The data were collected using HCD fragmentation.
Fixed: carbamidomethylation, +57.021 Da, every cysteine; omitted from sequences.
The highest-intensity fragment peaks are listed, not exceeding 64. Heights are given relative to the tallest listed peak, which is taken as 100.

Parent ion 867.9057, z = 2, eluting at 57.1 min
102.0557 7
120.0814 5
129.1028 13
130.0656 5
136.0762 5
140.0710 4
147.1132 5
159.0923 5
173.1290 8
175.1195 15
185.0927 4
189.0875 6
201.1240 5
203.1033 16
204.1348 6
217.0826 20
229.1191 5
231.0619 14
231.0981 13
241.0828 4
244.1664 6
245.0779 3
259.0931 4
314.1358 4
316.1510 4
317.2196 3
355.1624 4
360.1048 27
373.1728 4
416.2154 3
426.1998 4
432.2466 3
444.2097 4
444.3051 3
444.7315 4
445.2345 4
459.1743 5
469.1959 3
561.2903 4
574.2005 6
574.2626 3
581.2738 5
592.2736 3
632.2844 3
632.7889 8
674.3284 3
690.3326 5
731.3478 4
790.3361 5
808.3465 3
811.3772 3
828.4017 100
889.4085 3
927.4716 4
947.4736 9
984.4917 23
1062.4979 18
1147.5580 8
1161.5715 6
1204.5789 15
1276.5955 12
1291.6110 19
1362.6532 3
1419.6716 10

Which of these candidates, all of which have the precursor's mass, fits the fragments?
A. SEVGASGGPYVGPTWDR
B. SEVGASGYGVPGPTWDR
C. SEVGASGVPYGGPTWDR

Answer: B

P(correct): 0.99
Assigned peaks: 102.06 is E immonium | 136.08 is Y immonium | 159.09 is W immonium | 175.12 is y1 | 189.09 is a2 | 201.12 is internal-EV-CO | 217.08 is b2 | 229.12 is internal-EV | 316.15 is b3 | 355.16 is b4-H2O | 373.17 is b4 | 416.22 is a5 | 426.20 is b5-H2O | 444.21 is b5 | 674.33 is y5 | 731.35 is y6 | 790.34 is b9-H2O | 808.35 is b9 | 811.38 is y7-NH3 | 828.40 is y7 | 889.41 is b10-H2O | 927.47 is y8 | 984.49 is y9 | 1147.56 is y10 | 1204.58 is y11 | 1291.61 is y12 | 1362.65 is y13 | 1419.67 is y14